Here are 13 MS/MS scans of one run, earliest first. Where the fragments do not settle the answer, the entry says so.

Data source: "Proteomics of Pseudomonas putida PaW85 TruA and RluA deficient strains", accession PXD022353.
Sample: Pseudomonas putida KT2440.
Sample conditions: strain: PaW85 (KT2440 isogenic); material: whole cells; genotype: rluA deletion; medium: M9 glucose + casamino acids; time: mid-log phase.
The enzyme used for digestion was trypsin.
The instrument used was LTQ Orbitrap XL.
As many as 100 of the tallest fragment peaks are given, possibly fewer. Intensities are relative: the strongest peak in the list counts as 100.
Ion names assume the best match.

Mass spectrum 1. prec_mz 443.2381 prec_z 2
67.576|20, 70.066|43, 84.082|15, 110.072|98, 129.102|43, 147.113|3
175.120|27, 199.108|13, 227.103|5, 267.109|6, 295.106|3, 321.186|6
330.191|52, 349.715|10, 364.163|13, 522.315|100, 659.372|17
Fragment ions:
  175.120 y1 +R
  522.315 y4 +PLH
  659.372 y5 +H
  330.191 y5++
  227.103 b2 +PE
  364.163 b3 +H
  199.108 a2
  267.109 int EH
  70.066 imm P
  110.072 imm H
Proposed peptides: {"PEHPLHR": 0.90}

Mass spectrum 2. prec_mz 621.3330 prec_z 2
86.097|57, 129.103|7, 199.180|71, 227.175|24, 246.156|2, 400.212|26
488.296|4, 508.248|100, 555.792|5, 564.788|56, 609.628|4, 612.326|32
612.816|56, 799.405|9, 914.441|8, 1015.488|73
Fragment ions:
  246.156 y2 +AR
  488.296 y4 +NK
  799.405 y7 +SSH
  400.212 y7++
  914.441 y8 +D
  1015.488 y9 +T
  508.248 y9++
  564.788 y10++ +L
  227.175 b2 +IL
  555.792 y10-H2O++
  199.180 a2
  612.326 precursor-H2O++
  612.816 precursor-NH3++
  86.097 imm L/I
Proposed peptides: {"ILTDSSHNKAR": 0.99}

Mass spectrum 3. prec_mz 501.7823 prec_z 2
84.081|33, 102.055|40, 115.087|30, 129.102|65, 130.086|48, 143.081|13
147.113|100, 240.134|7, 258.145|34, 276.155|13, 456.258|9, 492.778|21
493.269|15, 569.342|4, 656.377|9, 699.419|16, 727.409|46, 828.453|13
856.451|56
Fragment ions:
  147.113 y1 +K
  276.155 y2 +E
  456.258 b4
  569.342 b5 +L
  656.377 b6 +S
  727.409 b7 +A
  856.451 b8 +E
  129.102 y1-H2O
  130.086 y1-NH3
  258.145 y2-H2O
  828.453 y8-H2O
  699.419 a7
  492.778 precursor-H2O++
  493.269 precursor-NH3++
  84.081 imm K-NH3
  102.055 imm E
Proposed peptides: {"RAVELSAEK": 0.99}

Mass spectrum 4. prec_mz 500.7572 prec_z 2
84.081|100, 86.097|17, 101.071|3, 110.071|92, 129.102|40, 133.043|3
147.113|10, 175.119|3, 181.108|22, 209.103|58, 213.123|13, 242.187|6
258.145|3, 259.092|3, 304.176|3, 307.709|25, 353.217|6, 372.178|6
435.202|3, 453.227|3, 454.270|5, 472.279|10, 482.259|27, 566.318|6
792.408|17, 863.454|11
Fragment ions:
  147.113 y1 +K
  435.202 y3 +C(+57.02)Q
  792.408 y6 +LML
  863.454 y7 +A
  209.103 b2 +HA
  453.227 b4 +LM
  566.318 b5 +L
  129.102 y1-H2O
  258.145 y2-NH3
  304.176 b3-H2O
  181.108 a2
  84.081 imm K-NH3
  86.097 imm L/I
  101.071 imm Q
  110.071 imm H
  133.043 imm C(cam)
Proposed peptides: {"HALMLC(+57.02)QK": 0.99}

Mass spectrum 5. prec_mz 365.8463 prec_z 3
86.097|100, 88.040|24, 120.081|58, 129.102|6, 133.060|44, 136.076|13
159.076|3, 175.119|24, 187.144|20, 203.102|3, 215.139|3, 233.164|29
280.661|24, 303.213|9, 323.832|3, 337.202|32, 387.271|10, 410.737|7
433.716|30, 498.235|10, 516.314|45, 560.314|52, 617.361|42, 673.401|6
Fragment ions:
  175.119 y1 +R
  303.213 y2 +K
  560.314 y5 +GAE
  280.661 y5++
  673.401 y6 +L
  337.202 y6++
  410.737 y7++ +F
  88.040 a1
  86.097 imm L/I
  120.081 imm F
Proposed peptides: {"DC(+57.02)FLGAEKR": 0.99}

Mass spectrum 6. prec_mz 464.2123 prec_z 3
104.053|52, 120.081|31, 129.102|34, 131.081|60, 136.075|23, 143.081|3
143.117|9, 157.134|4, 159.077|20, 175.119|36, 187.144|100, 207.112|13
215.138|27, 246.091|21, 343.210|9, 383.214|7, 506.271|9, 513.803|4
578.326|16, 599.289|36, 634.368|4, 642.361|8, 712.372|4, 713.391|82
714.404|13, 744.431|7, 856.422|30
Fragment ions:
  175.119 y1 +R
  383.214 y3 +AH
  599.289 y5 +SE
  712.372 y6 +L
  856.422 y8 +GS
  159.077 b2 +AS
  131.081 a2
  104.053 imm M
Proposed peptides: {"ASMNMGSLSEAHR": 0.99}

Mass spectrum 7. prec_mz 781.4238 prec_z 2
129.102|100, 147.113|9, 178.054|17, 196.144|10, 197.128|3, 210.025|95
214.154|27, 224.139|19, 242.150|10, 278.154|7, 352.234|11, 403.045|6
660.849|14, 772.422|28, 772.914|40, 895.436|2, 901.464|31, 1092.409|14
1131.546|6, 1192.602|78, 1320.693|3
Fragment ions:
  147.113 y1 +K
  278.154 y2 +M
  1192.602 y10
  1320.693 y11 +K
  660.849 y11++
  242.150 b2 +QL
  129.102 y1-H2O
  224.139 b2-H2O
  352.234 b3-H2O
  214.154 a2
  772.422 precursor-H2O++
  772.914 precursor-NH3++
Proposed peptides: {"QLKPYQVNAELMK": 0.90}

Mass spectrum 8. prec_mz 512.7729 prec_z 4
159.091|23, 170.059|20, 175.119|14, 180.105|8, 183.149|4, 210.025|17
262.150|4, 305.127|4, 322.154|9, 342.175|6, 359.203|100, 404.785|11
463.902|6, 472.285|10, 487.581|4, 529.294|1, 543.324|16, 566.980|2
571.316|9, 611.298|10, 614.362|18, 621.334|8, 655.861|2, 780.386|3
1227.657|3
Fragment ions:
  175.119 y1 +R
  262.150 y2 +S
  359.203 y3 +P
  180.105 y3++
  472.285 y4 +I
  543.324 y5 +A
  614.362 y6 +A
  566.980 y15+++
  621.334 y16+++ +Y
  342.175 y3-NH3
  780.386 b13-NH3++
  322.154 a2
  159.091 imm W
Proposed peptides: {"WYDAFQKREPIAAIPSR": 0.99}

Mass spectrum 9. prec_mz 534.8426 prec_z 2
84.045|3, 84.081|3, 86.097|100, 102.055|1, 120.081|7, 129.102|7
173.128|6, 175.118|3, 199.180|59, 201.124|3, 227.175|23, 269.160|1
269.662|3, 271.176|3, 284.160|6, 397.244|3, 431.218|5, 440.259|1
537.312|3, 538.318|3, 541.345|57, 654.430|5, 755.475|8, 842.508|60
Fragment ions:
  175.118 y1 +R
  541.345 y5
  271.176 y5++
  654.430 y6 +L
  755.475 y7 +T
  842.508 y8 +S
  227.175 b2 +LL
  397.244 b4-H2O
  199.180 a2
  173.128 int LS-CO
  201.124 int LS
  86.097 imm L/I
Proposed peptides: {"LLSTLPLVGR": 0.99}

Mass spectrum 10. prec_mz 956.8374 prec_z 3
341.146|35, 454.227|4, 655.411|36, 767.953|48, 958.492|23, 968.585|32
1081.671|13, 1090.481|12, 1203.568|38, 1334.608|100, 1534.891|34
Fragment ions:
  655.411 y7
  968.585 y10 +NAK
  1081.671 y11 +I
  1534.891 y15
  767.953 y15++
  1090.481 b10
  1203.568 b11 +L
  1334.608 b12 +M
  341.146 int PQD
  454.227 int PQDL
Proposed peptides: {"ERLSMAESEGLMPQDLINAKPVAAAVK": 0.60}

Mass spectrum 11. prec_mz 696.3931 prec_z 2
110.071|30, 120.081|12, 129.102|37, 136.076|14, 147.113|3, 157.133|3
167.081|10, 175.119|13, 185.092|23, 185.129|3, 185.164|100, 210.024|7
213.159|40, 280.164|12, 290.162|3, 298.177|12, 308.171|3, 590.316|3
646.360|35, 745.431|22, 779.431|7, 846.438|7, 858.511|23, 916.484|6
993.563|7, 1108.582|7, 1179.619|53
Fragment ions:
  147.113 y1 +K
  779.431 y6
  993.563 y8 +TI
  1108.582 y9 +D
  1179.619 y10 +A
  590.316 y10++
  213.159 b2 +VI
  129.102 y1-H2O
  185.164 a2
  157.133 int IA-CO
  185.129 int IA
  120.081 imm F
Proposed peptides: {"VIADTIEDFIKK": 0.90}

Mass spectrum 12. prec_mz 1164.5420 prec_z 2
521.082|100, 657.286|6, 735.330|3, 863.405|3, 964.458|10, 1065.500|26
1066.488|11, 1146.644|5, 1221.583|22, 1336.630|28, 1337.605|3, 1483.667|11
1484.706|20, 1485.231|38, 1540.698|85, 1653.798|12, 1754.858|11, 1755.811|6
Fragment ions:
  863.405 y8
  964.458 y9 +T
  1065.500 y10 +T
  1221.583 y12 +GV
  1336.630 y13 +D
  1483.667 y14 +F
  1540.698 y15 +G
  1653.798 y16 +L
  1754.858 y17 +T
  657.286 b6-H2O
Proposed peptides: {"IAEEMTLGFDGVTTGASNDIMR": 0.90}

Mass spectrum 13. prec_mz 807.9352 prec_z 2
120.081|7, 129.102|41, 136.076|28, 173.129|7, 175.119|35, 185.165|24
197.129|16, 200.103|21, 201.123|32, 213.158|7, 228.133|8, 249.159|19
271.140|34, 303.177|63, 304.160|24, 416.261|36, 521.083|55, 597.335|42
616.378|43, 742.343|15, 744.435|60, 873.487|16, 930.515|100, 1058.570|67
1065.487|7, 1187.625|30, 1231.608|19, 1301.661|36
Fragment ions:
  175.119 y1 +R
  303.177 y3 +GA
  416.261 y4 +L
  616.378 y6 +TV
  744.435 y7 +Q
  930.515 y8 +W
  1058.570 y9 +Q
  1187.625 y10 +E
  1301.661 y11 +N
  201.123 b2 +IS
  173.129 a2
  185.165 int VL-CO
  213.158 int VL
  228.133 int LN
Proposed peptides: {"ISLNEQWQTVLGAR": 0.99}